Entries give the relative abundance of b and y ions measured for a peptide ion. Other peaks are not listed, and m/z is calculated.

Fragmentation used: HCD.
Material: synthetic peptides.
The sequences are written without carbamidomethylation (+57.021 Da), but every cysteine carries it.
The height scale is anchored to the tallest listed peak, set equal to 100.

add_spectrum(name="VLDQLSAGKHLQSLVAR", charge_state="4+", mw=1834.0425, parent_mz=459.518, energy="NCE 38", ms2=[(175.119,41,"y1"),(213.160,25,"b2"),(246.156,18,"y2"),(345.224,29,"y3"),(422.914,2,"y12(3+)"),(456.245,8,"b4"),(458.309,15,"y4"),(462.275,62,"y8(2+)"),(497.616,9,"b14(3+)"),(526.322,9,"y9(2+)"),(545.341,71,"y5"),(554.833,22,"y10(2+)"),(569.329,2,"b5"),(579.332,2,"y16(3+)"),(581.833,3,"b11(2+)"),(590.352,26,"y11(2+)"),(633.867,69,"y12(2+)"),(656.361,16,"b6"),(673.399,93,"y6"),(690.410,30,"y13(2+)"),(745.920,11,"b14(2+)"),(754.439,3,"y14(2+)"),(786.483,100,"y7"),(811.952,5,"y15(2+)"),(923.542,87,"y8"),(1051.637,4,"y9"),(1108.659,10,"y10"),(1179.696,4,"y11"),(1266.728,5,"y12")])

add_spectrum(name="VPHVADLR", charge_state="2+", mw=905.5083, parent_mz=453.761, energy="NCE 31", ms2=[(175.119,9,"y1"),(197.128,10,"b2"),(288.203,100,"y2"),(334.187,10,"b3"),(355.701,44,"y6(2+)"),(403.230,2,"y3"),(404.227,33,"y7(2+)"),(433.256,2,"b4"),(474.267,23,"y4"),(573.336,42,"y5"),(619.320,5,"b6"),(710.394,27,"y6"),(807.447,10,"y7")])

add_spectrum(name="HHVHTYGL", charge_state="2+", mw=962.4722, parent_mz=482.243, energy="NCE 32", ms2=[(132.102,16,"y1"),(189.123,26,"y2"),(256.130,50,"b4(2+)"),(275.125,61,"b2"),(306.654,100,"b5(2+)"),(352.187,28,"y3"),(374.194,83,"b3"),(388.185,14,"b6(2+)"),(413.714,6,"y7(2+)"),(416.696,34,"b7(2+)"),(453.234,5,"y4"),(511.252,35,"b4"),(590.293,21,"y5"),(612.300,23,"b5"),(689.362,8,"y6"),(775.363,4,"b6"),(826.421,15,"y7"),(832.385,5,"b7")])

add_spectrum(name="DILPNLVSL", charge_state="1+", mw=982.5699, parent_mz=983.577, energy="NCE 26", ms2=[(229.118,3,"b2"),(342.202,5,"b3"),(431.286,2,"y4"),(439.255,2,"b4"),(553.298,8,"b5"),(642.382,100,"y6"),(666.382,36,"b6"),(755.466,14,"y7"),(765.451,43,"b7"),(852.483,7,"b8")])

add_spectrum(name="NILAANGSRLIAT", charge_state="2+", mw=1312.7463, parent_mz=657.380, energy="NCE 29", ms2=[(120.066,10,"y1"),(191.103,16,"y2"),(228.134,100,"b2"),(304.187,1,"y3"),(341.218,54,"b3"),(412.255,20,"b4"),(449.249,29,"b9(2+)"),(483.293,7,"b5"),(505.791,8,"b10(2+)"),(543.817,1,"y11(2+)"),(573.372,2,"y5"),(597.336,2,"b6"),(660.404,4,"y6"),(717.425,16,"y7"),(831.468,30,"y8"),(897.490,13,"b9"),(902.505,51,"y9"),(973.543,71,"y10"),(1010.574,24,"b10"),(1086.627,58,"y11"),(1123.658,14,"b11"),(1194.695,2,"b12")])

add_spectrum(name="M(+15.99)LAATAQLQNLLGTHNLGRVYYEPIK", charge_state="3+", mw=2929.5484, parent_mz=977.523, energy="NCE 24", ms2=[(261.127,82,"b2"),(332.164,73,"b3"),(357.250,18,"y3"),(403.201,27,"b4"),(504.249,18,"b5"),(575.286,9,"b6"),(703.344,9,"b7"),(816.428,9,"b8"),(823.936,27,"y14(2+)"),(880.478,18,"y15(2+)"),(937.020,9,"y16(2+)"),(994.042,18,"y17(2+)"),(1058.071,36,"y18(2+)"),(1114.613,36,"y19(2+)"),(1178.642,64,"y20(2+)"),(1214.161,82,"y21(2+)"),(1264.685,82,"y22(2+)"),(1300.203,100,"y23(2+)"),(1335.722,73,"y24(2+)"),(1392.729,9,"b25(2+)")])

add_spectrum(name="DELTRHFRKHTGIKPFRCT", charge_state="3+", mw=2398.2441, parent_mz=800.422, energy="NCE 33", ms2=[(120.066,11,"y1"),(245.077,61,"b2"),(280.096,22,"y2"),(358.161,17,"b3"),(528.273,44,"b8(2+)"),(540.287,11,"y9(2+)"),(592.320,44,"b9(2+)"),(608.816,22,"y10(2+)"),(615.310,39,"b5"),(660.850,28,"b10(2+)"),(672.864,22,"y11(2+)"),(680.318,100,"y5"),(711.373,17,"b11(2+)"),(750.914,17,"y12(2+)"),(752.369,39,"b6"),(796.426,28,"b13(2+)"),(808.413,44,"y6"),(824.449,39,"y13(2+)"),(860.474,83,"b14(2+)"),(892.978,94,"y14(2+)"),(921.497,17,"y7"),(978.519,72,"y8"),(982.534,22,"b16(2+)"),(1055.538,22,"b8"),(1079.567,44,"y9")])

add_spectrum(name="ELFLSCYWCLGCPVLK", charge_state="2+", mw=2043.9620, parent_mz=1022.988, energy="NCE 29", ms2=[(147.113,8,"y1"),(243.134,79,"b2"),(260.197,27,"y2"),(390.202,84,"b3"),(456.318,100,"y4"),(616.349,11,"y5"),(673.370,65,"y6"),(786.454,31,"y7"),(946.485,77,"y8"),(1132.564,81,"y9"),(1295.628,47,"y10"),(1455.658,38,"y11"),(1542.690,75,"y12"),(1655.774,11,"y13")])

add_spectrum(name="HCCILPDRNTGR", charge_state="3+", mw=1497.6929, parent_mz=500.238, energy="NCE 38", ms2=[(175.119,17,"y1"),(232.140,3,"y2"),(298.097,20,"b2"),(302.170,35,"y5(2+)"),(333.188,4,"y3"),(408.210,18,"y7(2+)"),(447.231,10,"y4"),(458.127,9,"b3"),(464.752,13,"y8(2+)"),(521.294,14,"y9(2+)"),(571.212,11,"b4"),(601.309,51,"y10(2+)"),(603.332,6,"y5"),(681.324,100,"y11(2+)"),(684.296,4,"b5"),(781.348,4,"b6"),(815.412,5,"y7")])

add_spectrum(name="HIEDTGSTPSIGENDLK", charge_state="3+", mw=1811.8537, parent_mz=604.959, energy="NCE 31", ms2=[(147.113,21,"y1"),(251.150,37,"b2"),(260.197,40,"y2"),(298.637,3,"b5(2+)"),(370.664,1,"b7(2+)"),(375.224,5,"y3"),(380.193,7,"b3"),(394.711,4,"y7(2+)"),(421.188,2,"b8(2+)"),(486.753,81,"y9(2+)"),(489.267,12,"y4"),(495.220,30,"b4"),(537.277,5,"y10(2+)"),(596.267,17,"b5"),(598.283,3,"b12(2+)"),(618.309,11,"y5"),(653.289,37,"b6"),(675.331,100,"y6"),(740.321,27,"b7"),(788.415,40,"y7"),(841.369,32,"b8"),(875.447,57,"y8"),(972.500,71,"y9"),(1025.453,5,"b10"),(1073.547,2,"y10")])

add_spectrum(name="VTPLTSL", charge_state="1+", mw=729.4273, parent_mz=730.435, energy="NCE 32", ms2=[(132.102,2,"y1"),(201.123,8,"b2"),(219.134,7,"y2"),(298.176,7,"b3"),(320.182,25,"y3"),(411.260,9,"b4"),(433.266,4,"y4"),(512.308,37,"b5"),(530.318,100,"y5"),(631.366,6,"y6")])

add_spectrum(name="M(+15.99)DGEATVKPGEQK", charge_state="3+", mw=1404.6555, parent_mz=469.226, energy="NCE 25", ms2=[(147.113,10,"y1"),(263.070,24,"b2"),(275.171,19,"y2"),(279.648,24,"y5(2+)"),(320.091,3,"b3"),(343.695,14,"y6(2+)"),(393.229,13,"y7(2+)"),(404.214,2,"y3"),(443.753,70,"y8(2+)"),(449.134,6,"b4"),(461.235,4,"y4"),(479.272,49,"y9(2+)"),(520.171,5,"b5"),(543.793,10,"y10(2+)"),(558.288,94,"y5"),(566.253,5,"b11(2+)"),(572.304,100,"y11(2+)"),(621.218,4,"b6"),(629.817,86,"y12(2+)"),(686.383,15,"y6"),(720.287,5,"b7"),(785.452,4,"y7"),(886.499,4,"y8"),(957.536,2,"y9")])